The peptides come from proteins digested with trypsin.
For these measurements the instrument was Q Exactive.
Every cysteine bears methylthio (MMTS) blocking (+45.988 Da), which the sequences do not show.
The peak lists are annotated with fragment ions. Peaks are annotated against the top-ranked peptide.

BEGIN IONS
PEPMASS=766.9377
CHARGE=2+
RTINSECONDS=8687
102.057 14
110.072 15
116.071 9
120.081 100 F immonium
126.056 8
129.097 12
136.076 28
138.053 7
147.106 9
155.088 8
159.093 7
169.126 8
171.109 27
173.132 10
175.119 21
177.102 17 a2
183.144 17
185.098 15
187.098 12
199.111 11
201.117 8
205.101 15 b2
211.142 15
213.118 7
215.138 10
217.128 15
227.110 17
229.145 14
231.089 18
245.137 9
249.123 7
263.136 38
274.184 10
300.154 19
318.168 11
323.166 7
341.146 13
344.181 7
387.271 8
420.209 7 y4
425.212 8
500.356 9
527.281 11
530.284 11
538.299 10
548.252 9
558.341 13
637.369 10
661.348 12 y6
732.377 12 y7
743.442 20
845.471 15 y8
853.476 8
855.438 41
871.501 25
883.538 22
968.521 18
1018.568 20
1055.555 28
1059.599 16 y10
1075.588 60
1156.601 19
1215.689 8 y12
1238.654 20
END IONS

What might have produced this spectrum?
GFLGVTILALQGDTK [0.99]

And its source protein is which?
Serine protease HtrA (htrA, A0A5T0F418), residues 278 to 292 (shared; other genes: 2).